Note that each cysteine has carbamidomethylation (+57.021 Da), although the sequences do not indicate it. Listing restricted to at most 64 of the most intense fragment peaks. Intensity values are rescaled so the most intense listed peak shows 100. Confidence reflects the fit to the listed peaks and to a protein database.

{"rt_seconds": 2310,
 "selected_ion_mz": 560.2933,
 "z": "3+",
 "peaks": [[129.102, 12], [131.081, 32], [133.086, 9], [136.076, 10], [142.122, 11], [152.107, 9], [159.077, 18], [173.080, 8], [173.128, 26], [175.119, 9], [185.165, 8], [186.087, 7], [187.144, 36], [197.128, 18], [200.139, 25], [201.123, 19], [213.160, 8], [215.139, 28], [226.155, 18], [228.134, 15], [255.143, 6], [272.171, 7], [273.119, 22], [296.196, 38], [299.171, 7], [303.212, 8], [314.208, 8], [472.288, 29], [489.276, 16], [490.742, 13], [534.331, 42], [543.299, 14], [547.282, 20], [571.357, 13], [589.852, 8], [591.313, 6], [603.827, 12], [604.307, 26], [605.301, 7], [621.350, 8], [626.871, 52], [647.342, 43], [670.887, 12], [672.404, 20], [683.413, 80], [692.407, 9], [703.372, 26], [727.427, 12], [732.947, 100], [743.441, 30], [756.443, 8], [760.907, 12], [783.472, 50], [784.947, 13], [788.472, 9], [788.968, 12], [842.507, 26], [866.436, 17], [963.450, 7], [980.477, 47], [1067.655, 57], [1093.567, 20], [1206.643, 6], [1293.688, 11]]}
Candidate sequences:
* SANISLINYVDGEKR (confidence 0.99)
Calculated mass: 1677.8686 Da
Share of listed intensity explained: 32%
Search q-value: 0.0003
Observed mass: 1677.858 Da
Fragment ions: 131.081 -> a2+, 136.076 -> Y immonium, 159.077 -> b2+, 175.119 -> y1+, 273.119 -> b3+, 296.196 -> internal ISL-H2O, 299.171 -> internal ANI, 303.212 -> y2+, 314.208 -> internal ISL, 489.276 -> y4+, 490.742 -> y8++, 547.282 -> y9++, 603.827 -> y10++, 604.307 -> y5+, 647.342 -> y11++, 703.372 -> y6+, 760.907 -> y13++, 866.436 -> y7+, 963.450 -> y8-NH3+, 980.477 -> y8+, 1093.567 -> y9+, 1206.643 -> y10+, 1293.688 -> y11+

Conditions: Proteins were digested with trypsin. Which instrument and fragmentation? LTQ Orbitrap Elite and HCD.